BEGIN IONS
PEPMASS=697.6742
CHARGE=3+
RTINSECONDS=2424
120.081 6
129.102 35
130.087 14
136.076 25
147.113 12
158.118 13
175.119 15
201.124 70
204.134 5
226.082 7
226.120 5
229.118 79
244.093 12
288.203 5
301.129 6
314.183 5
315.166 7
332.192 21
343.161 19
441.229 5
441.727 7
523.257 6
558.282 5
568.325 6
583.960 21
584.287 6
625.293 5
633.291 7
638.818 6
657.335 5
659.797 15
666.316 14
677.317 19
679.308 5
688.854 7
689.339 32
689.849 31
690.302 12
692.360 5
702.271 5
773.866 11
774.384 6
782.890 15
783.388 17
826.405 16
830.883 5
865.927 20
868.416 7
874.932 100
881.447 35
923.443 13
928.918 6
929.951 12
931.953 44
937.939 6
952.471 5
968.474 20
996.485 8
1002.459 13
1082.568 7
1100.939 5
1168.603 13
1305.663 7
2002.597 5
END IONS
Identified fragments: y1-H2O 129.102; y1-NH3 130.087; y1 147.113; a2 201.124; y2 204.134; int(EN-H2O) 226.082; b2 229.118; int(EN) 244.093; y3-H2O 314.183; a3 315.166; y3 332.192; b3 343.161; y8++ 441.229; y5 568.325; y15-NH3++ 774.384; y15++ 782.890; y15++ 13C 783.388; y16++ 826.405; b16++ 830.883; y17-H2O++ 865.927; y17++ 874.932; y8 881.447; y18-NH3++ 923.443; y18++ 931.953; y9 968.474; y11 1168.603; y12 1305.663
Possible peptides:
#1 VENPSTASHSLSPSEHVQGK - 99%
Intensity explained: 62% | Bond coverage: 13 of 19 | Neutral mass: 2090.001 Da

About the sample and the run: Sample species: Homo sapiens. Conditions of this sample: run type: fraction series; strain: HEK293; material: cells; dose: 250 µg peptide; fraction: 05. The protein sample was treated with trypsin for digestion. Frag. method: HCD.